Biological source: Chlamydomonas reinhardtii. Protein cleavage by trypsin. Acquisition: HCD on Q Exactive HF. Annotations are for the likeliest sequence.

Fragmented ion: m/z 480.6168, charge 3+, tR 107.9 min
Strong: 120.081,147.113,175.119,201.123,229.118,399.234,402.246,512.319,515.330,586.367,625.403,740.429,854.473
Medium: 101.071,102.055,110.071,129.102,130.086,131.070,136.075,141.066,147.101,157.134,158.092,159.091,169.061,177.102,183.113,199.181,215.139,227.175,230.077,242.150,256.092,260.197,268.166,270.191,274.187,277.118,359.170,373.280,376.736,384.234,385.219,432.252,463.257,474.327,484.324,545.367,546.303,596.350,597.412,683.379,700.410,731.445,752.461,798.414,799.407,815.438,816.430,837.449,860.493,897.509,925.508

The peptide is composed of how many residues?
12 amino acid residues.

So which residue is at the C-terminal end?
R (arginine).

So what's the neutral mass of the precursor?
Mass (neutral) 1438.829 Da, computed as (m/z − 1.00728) × 3.

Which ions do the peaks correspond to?
175.119: y1 +R
274.187: y2 +V
402.246: y3 +Q
515.330: y4 +L
586.367: y5 +A
700.410: y6 +N
815.438: y7 +D
270.191: b2 +RL
399.234: b3 +E
512.319: b4 +L
625.403: b5 +L
740.429: b6 +D
854.473: b7 +N
925.508: b8 +A
463.257: b8²⁺
158.092: y1-NH3
384.234: y3-H2O
385.219: y3-NH3
683.379: y6-NH3
798.414: y7-NH3
837.449: b7-NH3
484.324: a4
597.412: a5
897.509: a8
199.181: internal LL-CO
201.123: internal LD-CO
227.175: internal LL
229.118: internal LD
230.077: internal DN
242.150: internal LQ
101.071: imm. Q
102.055: imm. E

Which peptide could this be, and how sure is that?
RLELLDNALQVR (confident, 99%)

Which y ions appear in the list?
y1, y2, y3, y4, y5, y6 and y7.

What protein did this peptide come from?
Cilia- and flagella-associated protein 91 (CFAP91, A8IH47), residues 271 to 282; number of other genes with the same peptide: 1.

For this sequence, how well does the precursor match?
The computed m/z is 480.6158; the error is therefore +2.1 ppm.